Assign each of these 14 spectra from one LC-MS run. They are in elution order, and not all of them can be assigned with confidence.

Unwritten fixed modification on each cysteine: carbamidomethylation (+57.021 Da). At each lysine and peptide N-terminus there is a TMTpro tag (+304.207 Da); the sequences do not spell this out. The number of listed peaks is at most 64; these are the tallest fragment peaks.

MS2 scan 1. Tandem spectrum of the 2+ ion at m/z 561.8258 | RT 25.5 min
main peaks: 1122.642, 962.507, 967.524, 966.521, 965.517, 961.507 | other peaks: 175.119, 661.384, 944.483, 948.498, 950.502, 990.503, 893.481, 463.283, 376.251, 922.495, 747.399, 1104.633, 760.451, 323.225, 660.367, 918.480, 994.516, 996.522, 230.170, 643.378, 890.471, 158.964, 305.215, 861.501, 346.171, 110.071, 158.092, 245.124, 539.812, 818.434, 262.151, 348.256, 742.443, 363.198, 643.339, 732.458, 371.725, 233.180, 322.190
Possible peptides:
#1 ASPTVTSR (prob. 0.90)
Peak identities: y1-17 at 158.092; y1 at 175.119; y2-17 at 245.124; y2 at 262.151; whole tag at 305.215; y3-17 at 346.171; a1 at 348.256; y3 at 363.198; b1 at 376.251; b2 at 463.283; y6-17 at 643.339; b4-18 at 643.378; y6 at 660.367; b4 at 661.384; a5 at 732.458; b5-18 at 742.443; y7 at 747.399; b5 at 760.451; b6 at 861.501; p at 1122.642

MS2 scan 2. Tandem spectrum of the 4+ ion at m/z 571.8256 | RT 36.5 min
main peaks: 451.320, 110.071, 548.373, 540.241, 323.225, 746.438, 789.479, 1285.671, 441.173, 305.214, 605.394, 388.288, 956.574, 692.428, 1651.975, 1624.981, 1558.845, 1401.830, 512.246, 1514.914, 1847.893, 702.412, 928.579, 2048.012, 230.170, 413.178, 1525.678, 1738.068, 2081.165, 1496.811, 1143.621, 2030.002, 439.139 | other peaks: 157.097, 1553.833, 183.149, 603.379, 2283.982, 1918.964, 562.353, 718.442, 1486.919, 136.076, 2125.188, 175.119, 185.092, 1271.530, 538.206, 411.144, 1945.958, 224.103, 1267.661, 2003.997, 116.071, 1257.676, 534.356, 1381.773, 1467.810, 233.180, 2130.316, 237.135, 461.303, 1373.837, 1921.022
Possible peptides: unknown

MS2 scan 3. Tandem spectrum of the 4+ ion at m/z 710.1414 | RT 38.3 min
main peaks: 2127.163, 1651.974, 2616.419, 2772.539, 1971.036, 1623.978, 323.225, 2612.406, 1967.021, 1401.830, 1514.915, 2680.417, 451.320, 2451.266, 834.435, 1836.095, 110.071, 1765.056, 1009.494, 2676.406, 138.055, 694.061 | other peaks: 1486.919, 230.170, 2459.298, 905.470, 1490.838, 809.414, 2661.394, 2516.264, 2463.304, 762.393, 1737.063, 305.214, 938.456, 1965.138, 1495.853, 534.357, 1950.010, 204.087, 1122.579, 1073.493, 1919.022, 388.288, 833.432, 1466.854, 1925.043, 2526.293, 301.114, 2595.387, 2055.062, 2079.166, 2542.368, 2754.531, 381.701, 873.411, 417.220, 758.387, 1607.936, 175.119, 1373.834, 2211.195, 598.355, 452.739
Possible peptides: none found

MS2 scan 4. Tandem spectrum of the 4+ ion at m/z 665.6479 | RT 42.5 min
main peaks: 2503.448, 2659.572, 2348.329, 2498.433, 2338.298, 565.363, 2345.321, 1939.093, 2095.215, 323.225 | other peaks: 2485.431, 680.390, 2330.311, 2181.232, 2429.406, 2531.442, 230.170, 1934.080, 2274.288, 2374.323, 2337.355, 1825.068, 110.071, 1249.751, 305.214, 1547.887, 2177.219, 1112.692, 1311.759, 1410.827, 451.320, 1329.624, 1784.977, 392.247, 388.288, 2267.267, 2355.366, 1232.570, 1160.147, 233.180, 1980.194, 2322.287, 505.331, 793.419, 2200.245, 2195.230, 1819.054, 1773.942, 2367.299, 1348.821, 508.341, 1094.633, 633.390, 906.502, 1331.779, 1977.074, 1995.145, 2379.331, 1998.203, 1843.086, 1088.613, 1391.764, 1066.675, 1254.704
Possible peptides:
#1 LGLNDKVLFDNTGRGK (prob. 0.35)
Peak identities: whole tag at 305.214; y1 at 451.320; y2 at 508.341; y9 at 1311.759; b7 at 1348.821; y10 at 1410.827; y11-18 at 1825.068; y11 at 1843.086; b12 at 1939.093; p at 2659.572

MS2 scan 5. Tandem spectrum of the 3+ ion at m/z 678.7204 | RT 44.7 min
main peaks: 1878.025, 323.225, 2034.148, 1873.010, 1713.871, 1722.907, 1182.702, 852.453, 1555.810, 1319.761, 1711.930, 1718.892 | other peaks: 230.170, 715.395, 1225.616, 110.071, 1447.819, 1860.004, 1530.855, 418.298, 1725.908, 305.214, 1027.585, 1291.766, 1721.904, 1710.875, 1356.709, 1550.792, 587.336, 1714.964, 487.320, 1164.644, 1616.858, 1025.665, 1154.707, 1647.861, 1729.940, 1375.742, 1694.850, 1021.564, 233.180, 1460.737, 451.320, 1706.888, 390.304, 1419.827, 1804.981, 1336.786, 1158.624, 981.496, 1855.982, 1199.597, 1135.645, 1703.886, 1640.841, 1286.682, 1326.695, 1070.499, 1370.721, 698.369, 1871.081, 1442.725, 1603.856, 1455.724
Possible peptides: no peptide assigned

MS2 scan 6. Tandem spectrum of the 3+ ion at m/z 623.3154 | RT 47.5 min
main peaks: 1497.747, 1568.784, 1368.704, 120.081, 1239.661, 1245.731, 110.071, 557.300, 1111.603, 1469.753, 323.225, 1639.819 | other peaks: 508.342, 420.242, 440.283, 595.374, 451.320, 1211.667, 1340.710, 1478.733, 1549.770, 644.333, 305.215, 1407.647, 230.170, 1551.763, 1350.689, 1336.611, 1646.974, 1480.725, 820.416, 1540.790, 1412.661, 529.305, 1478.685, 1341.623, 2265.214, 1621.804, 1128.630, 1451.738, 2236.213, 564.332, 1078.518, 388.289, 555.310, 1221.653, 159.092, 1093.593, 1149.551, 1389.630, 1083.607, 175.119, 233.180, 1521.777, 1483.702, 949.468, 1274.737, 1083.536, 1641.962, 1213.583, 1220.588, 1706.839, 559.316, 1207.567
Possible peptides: no reliable match

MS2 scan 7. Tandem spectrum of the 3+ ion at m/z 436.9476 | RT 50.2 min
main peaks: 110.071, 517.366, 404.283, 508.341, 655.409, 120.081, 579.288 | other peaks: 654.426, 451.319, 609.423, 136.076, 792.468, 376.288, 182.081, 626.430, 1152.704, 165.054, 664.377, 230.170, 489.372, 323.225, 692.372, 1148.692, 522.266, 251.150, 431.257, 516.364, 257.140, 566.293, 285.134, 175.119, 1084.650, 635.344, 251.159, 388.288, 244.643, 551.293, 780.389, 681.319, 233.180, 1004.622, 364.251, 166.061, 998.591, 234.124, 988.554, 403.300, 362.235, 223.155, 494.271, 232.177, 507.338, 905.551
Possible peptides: unassigned

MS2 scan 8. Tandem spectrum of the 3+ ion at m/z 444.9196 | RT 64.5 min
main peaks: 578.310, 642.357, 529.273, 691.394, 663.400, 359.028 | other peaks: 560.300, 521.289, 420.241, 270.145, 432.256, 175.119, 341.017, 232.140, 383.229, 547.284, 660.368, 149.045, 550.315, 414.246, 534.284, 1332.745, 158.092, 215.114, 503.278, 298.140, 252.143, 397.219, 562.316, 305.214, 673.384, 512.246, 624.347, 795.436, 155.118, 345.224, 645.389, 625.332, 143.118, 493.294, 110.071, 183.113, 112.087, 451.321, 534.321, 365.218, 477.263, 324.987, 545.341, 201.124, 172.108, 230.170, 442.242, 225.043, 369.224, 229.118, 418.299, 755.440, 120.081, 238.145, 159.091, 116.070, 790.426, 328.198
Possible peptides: unassigned

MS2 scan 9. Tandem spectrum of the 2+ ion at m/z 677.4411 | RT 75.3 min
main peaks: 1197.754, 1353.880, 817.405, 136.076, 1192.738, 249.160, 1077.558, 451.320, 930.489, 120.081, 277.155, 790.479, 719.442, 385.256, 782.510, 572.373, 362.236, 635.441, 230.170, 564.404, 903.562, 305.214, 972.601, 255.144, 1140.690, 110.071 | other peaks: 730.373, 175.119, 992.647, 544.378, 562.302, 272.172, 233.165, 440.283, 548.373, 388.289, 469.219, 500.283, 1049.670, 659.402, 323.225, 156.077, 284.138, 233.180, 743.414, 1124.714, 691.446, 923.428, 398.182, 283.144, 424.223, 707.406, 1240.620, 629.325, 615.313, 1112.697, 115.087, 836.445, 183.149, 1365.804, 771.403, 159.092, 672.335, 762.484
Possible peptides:
#1 GPIFALK (prob. 0.60)
Peak identities: Imm-F at 120.081; whole tag at 305.214; b1 at 362.236; y1 at 451.320; a3 at 544.378; y2 at 564.404; b3 at 572.373; y3 at 635.441; a4 at 691.446; b4 at 719.442; a5 at 762.484; y4 at 782.510; b5 at 790.479; b6 at 903.562; y6 at 992.647; p at 1353.880

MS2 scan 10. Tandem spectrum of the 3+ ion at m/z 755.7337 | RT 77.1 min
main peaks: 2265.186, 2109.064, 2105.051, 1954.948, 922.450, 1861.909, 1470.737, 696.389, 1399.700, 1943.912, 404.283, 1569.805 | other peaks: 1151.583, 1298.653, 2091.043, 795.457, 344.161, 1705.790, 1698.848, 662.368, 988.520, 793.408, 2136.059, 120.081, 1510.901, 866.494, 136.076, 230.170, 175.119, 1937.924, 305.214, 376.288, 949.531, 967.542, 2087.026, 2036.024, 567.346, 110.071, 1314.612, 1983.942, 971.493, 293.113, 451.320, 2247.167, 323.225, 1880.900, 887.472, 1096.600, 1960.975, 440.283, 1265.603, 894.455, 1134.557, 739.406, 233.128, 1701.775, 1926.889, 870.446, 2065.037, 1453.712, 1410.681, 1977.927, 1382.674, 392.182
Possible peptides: not identified

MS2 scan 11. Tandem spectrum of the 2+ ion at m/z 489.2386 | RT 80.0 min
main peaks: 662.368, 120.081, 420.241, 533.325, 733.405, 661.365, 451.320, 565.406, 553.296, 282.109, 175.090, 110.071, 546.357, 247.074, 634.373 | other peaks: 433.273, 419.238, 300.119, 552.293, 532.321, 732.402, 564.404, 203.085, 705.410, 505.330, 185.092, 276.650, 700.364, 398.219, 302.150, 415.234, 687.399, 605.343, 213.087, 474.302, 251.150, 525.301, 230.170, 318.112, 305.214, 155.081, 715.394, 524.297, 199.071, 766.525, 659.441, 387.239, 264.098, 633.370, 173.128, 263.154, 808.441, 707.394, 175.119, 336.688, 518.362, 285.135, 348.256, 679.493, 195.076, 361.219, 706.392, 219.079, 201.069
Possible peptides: unidentified
Seems to contain ions of: GAILTTMLVSR (3+), giving y1 at 175.119; y3 at 361.219; b2 at 433.273; y4 at 474.302; b3 at 546.357; y5 at 605.343; b4 at 659.441; y6 at 706.392

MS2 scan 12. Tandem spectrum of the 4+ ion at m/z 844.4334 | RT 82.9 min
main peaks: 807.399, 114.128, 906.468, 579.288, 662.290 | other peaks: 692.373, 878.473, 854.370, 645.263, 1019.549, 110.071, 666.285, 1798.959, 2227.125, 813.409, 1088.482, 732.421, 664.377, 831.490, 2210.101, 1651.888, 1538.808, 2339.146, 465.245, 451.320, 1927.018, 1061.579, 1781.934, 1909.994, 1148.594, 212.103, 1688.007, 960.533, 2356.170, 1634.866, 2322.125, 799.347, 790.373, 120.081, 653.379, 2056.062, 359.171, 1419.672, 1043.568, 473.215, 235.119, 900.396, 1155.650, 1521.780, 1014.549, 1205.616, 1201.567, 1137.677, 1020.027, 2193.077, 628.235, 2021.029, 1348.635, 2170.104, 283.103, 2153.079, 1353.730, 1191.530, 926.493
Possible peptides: no reliable match

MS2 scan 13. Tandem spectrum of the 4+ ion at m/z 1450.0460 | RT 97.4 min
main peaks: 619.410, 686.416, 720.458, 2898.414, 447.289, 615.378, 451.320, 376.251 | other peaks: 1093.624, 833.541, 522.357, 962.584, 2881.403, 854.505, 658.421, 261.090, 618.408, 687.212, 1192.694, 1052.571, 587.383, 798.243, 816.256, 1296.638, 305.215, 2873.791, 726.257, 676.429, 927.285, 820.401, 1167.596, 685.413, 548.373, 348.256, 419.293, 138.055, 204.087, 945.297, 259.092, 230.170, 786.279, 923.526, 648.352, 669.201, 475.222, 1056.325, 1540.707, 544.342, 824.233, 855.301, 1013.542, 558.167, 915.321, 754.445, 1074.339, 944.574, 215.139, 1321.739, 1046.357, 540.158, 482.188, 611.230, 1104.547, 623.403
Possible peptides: no peptide assigned

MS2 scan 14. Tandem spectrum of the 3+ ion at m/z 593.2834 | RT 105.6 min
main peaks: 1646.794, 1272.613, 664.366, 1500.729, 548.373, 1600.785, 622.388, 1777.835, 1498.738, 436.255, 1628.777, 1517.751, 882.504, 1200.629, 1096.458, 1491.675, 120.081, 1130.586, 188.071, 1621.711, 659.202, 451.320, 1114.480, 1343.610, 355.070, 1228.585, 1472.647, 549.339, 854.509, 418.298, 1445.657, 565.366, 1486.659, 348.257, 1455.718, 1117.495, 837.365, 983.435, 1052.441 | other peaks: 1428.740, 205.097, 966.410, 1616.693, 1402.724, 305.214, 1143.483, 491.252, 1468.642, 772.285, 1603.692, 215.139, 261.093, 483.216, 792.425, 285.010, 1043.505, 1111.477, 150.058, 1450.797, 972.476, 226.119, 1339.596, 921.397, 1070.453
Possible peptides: not identified

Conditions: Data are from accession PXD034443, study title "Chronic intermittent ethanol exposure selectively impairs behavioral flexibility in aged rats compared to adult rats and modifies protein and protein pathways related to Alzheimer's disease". Sample from Rattus norvegicus. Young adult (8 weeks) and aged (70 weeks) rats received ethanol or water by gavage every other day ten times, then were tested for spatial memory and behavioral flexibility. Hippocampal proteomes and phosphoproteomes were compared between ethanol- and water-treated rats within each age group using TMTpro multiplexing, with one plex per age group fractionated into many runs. The sample: material: hippocampus; time: young adult (8 weeks old at start); tmt mix: ethanol gavage and water gavage rats; fraction: 22. Proteolysis was carried out with trypsin. Data acquired on Q Exactive HF.